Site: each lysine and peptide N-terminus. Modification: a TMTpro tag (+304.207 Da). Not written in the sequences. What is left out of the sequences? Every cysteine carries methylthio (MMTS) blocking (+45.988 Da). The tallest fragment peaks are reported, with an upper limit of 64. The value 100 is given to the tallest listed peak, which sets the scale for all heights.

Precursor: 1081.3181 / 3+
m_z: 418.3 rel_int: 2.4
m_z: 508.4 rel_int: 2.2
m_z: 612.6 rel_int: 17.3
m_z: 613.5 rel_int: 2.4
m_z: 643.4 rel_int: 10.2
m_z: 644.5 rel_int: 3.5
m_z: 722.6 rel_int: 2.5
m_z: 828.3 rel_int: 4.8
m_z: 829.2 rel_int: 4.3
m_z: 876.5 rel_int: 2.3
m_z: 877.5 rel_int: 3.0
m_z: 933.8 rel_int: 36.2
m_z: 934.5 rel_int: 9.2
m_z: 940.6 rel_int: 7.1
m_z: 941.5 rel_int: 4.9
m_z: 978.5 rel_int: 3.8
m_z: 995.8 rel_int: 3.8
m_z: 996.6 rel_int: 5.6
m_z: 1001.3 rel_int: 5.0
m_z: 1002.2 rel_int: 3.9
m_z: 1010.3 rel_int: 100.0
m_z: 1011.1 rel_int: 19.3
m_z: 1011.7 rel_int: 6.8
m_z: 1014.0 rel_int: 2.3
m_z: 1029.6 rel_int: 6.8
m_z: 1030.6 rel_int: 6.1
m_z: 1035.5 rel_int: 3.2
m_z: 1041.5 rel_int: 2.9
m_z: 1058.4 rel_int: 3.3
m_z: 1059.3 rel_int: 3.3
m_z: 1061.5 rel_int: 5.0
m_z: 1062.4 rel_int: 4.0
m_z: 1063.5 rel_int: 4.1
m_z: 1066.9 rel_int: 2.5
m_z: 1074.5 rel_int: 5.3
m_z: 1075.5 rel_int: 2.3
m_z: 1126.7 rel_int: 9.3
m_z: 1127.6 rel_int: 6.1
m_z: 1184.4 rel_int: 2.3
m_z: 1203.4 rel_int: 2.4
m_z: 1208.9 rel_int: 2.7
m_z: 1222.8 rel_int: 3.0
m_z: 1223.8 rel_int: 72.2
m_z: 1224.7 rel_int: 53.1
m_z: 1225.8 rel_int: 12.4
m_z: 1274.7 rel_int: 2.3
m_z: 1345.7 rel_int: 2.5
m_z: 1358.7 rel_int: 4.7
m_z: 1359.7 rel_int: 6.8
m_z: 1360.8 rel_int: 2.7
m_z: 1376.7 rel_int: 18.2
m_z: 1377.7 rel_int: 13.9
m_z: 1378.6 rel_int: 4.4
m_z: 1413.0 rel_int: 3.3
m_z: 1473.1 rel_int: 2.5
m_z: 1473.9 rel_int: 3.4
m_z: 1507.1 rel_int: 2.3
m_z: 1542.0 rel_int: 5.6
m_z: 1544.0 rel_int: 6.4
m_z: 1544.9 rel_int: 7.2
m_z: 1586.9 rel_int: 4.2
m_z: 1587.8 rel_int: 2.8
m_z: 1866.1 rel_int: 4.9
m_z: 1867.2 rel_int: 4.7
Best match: IGSNNSTTPTVPLKPPPPLTLGK (prob. 99%)
Modified residues: only the fixed ones; Molecular formula: C129[13C]21H252N30[15N]6O41; Matched intensity: 66%; Bonds covered: 11 of 22; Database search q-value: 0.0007; Species: Homo sapiens
Annotated peaks: {"508.4": "y(2)", "612.6": "y(9)(2+)", "722.6": "y(4)", "877.5": "b(6)", "933.8": "y(12)(2+)", "978.5": "b(7)", "1010.3": "b(14)(2+)", "1011.7": "y(7)-H2O", "1029.6": "y(7)", "1061.5": "b(8)-H2O", "1126.7": "y(8)", "1127.6": "y(8) iso1", "1223.8": "y(9)", "1224.7": "y(9) iso1", "1376.7": "b(11)", "1377.7": "b(11) iso1", "1413.0": "y(22)(2+)", "1473.9": "b(12)", "1586.9": "b(13)", "1587.8": "b(13) iso1", "1866.1": "y(12)", "1867.2": "y(12) iso1"}

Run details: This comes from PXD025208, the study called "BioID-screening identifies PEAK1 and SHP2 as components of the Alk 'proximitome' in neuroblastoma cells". Origin (species): Homo sapiens. Experimental condition: strain: neuroblastoma cell line expressing inducible ALK-BirA*; material: cells; extract: streptavidin pull-down of biotinylated proteins. The digest was prepared with trypsin. Mass spectrometer: Orbitrap Fusion Lumos. Fragmentation method: CID. Expect fragment mass errors of up to 0.5 m/z.